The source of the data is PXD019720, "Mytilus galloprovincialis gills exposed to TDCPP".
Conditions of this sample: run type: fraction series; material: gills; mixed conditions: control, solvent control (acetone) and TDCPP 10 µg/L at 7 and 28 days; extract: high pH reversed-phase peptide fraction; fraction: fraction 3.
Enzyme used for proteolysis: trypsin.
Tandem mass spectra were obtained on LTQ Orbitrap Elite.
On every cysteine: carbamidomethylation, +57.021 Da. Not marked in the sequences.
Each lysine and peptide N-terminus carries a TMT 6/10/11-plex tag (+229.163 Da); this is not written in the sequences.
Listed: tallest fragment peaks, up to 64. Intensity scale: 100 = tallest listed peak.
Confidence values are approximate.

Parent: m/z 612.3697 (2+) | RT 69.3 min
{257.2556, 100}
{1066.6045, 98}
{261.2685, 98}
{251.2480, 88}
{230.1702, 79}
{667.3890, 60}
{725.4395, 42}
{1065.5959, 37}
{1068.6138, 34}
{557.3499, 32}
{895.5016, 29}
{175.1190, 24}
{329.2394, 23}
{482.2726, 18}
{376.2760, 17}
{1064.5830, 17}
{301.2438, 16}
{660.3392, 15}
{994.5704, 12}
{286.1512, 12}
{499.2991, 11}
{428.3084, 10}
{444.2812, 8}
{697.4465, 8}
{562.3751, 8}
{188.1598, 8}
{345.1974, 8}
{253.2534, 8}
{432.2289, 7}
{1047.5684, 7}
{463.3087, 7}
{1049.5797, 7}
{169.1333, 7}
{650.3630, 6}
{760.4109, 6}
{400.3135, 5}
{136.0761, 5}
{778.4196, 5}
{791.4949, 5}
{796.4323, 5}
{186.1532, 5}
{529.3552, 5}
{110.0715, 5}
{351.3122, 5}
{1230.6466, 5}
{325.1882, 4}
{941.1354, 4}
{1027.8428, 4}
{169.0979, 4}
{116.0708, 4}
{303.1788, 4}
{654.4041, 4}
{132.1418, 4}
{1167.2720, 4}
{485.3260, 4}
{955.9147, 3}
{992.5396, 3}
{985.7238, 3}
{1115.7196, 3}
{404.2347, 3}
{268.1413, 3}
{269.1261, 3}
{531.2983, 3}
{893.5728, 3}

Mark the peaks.
175.1190 y1, 230.1702 cleaved tag, 286.1512 y2-NH3, 301.2438 a1, 303.1788 y2, 325.1882 int PVQ, 329.2394 b1, 400.3135 a2, 428.3084 b2, 482.2726 y4-NH3, 499.2991 y4, 529.3552 a3, 557.3499 b3, 650.3630 y6-NH3, 654.4041 b4, 667.3890 y6, 697.4465 a5, 725.4395 b5, 778.4196 y7-H2O, 796.4323 y7, 895.5016 y8

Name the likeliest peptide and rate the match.
VVEPAPVQR
Probability: 99%
Other contenders: none close

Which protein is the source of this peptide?
Uncharacterized protein (MGAL_10B071559, A0A8B6CUP4), residues 229 to 237.

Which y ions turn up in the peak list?
y1, y2, y4, y6, y7 and y8.

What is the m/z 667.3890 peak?
For m/z 667.3890, the assignment is y6: the last 6 residues (PAPVQR), charge 1+.

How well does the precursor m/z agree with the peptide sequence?
Calculated m/z: 612.3691; error: +1.0 ppm.